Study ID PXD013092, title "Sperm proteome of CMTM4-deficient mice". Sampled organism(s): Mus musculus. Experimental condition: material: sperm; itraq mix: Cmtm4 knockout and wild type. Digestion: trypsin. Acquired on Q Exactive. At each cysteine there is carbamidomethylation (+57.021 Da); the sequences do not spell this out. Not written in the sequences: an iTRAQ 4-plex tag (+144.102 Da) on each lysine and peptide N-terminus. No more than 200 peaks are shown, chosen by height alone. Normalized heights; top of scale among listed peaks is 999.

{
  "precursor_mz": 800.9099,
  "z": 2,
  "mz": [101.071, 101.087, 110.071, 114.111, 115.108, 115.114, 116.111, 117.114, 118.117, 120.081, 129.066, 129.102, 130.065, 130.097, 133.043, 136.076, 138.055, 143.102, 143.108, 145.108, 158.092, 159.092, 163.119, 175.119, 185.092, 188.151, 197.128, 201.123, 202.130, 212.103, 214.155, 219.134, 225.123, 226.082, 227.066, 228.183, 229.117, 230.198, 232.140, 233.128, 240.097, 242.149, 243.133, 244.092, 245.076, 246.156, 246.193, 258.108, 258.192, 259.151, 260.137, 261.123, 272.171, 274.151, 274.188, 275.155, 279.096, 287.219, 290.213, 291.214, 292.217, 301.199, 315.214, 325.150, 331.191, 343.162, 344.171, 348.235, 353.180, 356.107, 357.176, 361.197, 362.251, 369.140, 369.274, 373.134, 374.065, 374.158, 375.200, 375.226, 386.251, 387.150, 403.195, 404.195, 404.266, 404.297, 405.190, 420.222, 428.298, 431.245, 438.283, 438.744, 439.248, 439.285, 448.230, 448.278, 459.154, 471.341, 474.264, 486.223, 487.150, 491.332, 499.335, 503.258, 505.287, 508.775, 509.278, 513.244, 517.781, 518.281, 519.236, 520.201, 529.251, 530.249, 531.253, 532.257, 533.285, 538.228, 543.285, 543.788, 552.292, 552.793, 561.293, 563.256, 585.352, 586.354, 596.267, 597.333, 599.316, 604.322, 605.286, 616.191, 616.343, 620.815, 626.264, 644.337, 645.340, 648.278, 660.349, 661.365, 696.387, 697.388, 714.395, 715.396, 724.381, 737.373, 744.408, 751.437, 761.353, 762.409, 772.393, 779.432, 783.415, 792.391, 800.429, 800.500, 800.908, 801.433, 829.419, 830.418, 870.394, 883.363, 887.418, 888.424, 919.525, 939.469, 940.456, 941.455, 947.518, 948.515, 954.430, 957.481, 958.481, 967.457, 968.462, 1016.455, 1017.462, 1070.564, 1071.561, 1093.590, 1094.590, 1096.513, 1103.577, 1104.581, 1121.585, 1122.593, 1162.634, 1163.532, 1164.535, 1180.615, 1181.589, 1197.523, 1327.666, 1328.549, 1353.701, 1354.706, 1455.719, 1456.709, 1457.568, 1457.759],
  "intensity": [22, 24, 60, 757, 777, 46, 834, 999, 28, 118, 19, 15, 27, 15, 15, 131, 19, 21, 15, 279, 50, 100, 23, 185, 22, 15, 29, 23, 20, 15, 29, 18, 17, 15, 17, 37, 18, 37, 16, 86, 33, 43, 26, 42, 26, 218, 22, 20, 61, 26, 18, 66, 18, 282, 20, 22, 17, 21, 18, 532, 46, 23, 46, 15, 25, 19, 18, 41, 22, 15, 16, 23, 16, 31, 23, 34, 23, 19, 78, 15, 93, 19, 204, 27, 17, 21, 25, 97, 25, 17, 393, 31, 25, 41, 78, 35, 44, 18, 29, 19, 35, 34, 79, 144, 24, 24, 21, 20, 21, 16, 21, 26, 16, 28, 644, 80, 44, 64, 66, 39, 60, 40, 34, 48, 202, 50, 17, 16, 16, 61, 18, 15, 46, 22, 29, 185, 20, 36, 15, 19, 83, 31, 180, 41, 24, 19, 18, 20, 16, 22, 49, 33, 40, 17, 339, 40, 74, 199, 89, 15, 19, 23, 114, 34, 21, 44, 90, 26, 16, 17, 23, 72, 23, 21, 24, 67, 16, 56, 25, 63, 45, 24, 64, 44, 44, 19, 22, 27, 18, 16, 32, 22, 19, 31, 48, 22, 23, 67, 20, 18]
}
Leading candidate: EEQIQDEFFK, very high, 99%
Modifications: only the fixed ones | Elemental formula: C67[13C]6H109N15[15N]2O23 | Precursor error: +1.8 ppm | Matched intensity: 64% | Backbone bonds with an ion: 9 of 9 | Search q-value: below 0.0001 | Protein match: Damage-control phosphatase ARMT1 (Armt1, A6H630) | Species: Mus musculus
Peak labels:
mz,ion
101.071,Imm-Q
114.111,tag reporter
115.108,tag reporter
115.114,tag reporter
116.111,tag reporter
117.114,tag reporter
118.117,tag reporter 13C
120.081,Imm-F
145.108,intact tag
214.155,internal QI-CO
227.066,internal DE-H2O
240.097,internal EQ-H2O
242.149,internal QI
244.092,internal QD
245.076,internal DE
246.156,a1
258.108,internal EQ
274.151,b1
274.188,y1-NH3
275.155,b1 13C
291.214,y1
292.217,y1 13C
357.176,internal IQD
373.134,internal QDE
375.200,a2
403.195,b2
404.195,b2 13C
438.283,y2
439.285,y2 13C
486.223,internal IQDE
503.258,a3
513.244,b3-H2O
520.201,internal QDEF
531.253,b3
532.257,b3 13C
585.352,y3
586.354,y3 13C
616.343,a4
644.337,b4
645.340,b4 13C
696.387,y4-H2O
697.388,y4-H2O 13C
714.395,y4
715.396,y4 13C
772.393,b5
792.391,precursor-NH3 2+
800.908,precursor 2+
829.419,y5
830.418,y5 13C
870.394,b6-NH3
887.418,b6
888.424,b6 13C
939.469,y6-H2O
940.456,y6-NH3
941.455,y6-NH3 13C
957.481,y6
958.481,y6 13C
1016.455,b7
1017.462,b7 13C
1070.564,y7
1071.561,y7 13C
1163.532,b8
1164.535,b8 13C
1180.615,y8-H2O
1181.589,y8-NH3
1327.666,y9